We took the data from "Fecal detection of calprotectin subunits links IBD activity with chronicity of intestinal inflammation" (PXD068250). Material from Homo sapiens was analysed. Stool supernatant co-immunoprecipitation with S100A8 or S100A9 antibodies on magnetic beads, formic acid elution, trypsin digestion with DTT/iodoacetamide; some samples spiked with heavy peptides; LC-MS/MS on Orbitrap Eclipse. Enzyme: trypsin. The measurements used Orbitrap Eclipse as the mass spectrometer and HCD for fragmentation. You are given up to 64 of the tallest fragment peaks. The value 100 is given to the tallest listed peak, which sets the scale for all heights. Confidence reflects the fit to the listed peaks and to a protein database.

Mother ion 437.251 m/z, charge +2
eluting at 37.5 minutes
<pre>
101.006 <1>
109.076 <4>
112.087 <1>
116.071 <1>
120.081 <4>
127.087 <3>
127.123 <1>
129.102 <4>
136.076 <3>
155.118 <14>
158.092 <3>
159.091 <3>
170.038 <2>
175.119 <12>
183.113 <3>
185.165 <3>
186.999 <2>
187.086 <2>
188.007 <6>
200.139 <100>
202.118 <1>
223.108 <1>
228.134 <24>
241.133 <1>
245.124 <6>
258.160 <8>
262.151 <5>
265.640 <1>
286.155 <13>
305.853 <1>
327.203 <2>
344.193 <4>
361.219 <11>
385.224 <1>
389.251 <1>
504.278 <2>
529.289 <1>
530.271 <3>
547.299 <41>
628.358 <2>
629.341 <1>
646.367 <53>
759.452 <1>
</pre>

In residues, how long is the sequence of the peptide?
Its length is 7 residues.

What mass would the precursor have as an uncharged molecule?
Take the m/z, subtract 1.00728, multiply what remains by 2, and you get 872.487 Da.

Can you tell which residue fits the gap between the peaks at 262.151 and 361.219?
The distance between the peaks is 99.068, which fits the residue mass of valine (V), 99.068.

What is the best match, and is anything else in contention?
[+57.0215]-GLVWVSR
Match confidence: 85%

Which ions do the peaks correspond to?
175.119 y1; 262.151 y2; 361.219 y3; 547.299 y4; 646.367 y5; 759.452 y6; 228.134 b2; 327.203 b3; 158.092 y1-NH3; 245.124 y2-NH3; 344.193 y3-NH3; 529.289 y4-H2O; 530.271 y4-NH3; 265.640 y4-NH3++; 628.358 y5-H2O; 629.341 y5-NH3; 200.139 a2; 258.160 int. VW-CO; 286.155 int. VW; 385.224 int. VWV; 112.087 immonium R-NH3; 159.091 immonium W

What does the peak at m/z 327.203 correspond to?
The ion at m/z 327.203 is b3, corresponding to the first 3 residues (GLV), charge 1+.

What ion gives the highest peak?
What appears at m/z 200.139 is a2, namely the first 2 residues (GL), charge 1+, minus CO.